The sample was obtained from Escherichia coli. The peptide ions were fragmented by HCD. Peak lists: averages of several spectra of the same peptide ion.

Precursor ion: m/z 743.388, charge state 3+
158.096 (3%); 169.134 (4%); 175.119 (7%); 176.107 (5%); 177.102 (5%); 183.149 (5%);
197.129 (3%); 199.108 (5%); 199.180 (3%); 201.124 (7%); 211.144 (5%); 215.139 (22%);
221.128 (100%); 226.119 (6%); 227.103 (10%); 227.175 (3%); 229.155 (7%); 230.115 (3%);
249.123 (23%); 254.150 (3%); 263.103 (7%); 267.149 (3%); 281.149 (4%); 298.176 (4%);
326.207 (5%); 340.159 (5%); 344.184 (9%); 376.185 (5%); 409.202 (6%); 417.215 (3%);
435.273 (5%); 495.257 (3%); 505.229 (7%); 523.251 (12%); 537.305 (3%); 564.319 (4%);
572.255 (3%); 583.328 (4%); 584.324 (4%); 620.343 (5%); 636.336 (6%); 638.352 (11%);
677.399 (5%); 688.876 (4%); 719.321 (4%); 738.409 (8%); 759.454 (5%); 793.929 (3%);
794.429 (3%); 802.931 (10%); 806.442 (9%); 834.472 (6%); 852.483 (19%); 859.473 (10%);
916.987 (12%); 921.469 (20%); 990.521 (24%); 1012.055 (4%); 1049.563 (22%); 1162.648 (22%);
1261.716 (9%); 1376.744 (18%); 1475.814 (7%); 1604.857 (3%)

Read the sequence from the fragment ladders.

With m/z 743.388 and charge 3+, the precursor has a neutral mass of 2227.142 Da.

The y ladder begins at 19.018 (water plus a proton) and is read from the C-terminus:
y1 175.119: +156.101 = R
y3 435.273: +260.154 = possibly F + L/I (order not shown)
y4 564.319: +129.046 = E
y5 677.399: +113.080 = L/I
y6 806.442: +129.043 = E
y7 921.469: +115.027 = D
y8 1049.563: +128.094 = K
y9 1162.648: +113.085 = L/I
y10 1261.716: +99.068 = V
y11 1376.744: +115.028 = D
y12 1475.814: +99.070 = V
y13 1604.857: +129.043 = E
Last y ion to MH+: 623.29 = a stretch that the mass alone does not identify

Sequence with mass gaps: [623.29 Da]EVDVLKDELE[260.154 Da]R. L stands for leucine or isoleucine, which have the same mass.

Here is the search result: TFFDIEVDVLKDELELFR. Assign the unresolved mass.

Gap 623.29 -> TFFDI (623.296)
Gap 260.154 -> LF (260.152)
Its calculated mass is 2227.141 Da, and the precursor gives 2227.142.

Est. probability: 99%
Fragment annotation:
a2 221.128
y16(2+) 990.521
b2 249.123
y8 1049.563
y9 1162.648
y7 921.469
y11 1376.744
internal FFDI 523.251
y15(2+) 916.987
y14(2+) 859.473
y13(2+) 802.931
y10 1261.716
y6 806.442
y12(2+) 738.409
y12 1475.814
internal FD 263.103
internal FDIE 505.229
y1 175.119
internal FDI 376.185
y3 435.273
y5 677.399
y4 564.319
y11(2+) 688.876
y13 1604.857
y13-H2O(2+) M+1 794.429
y13-H2O(2+) 793.929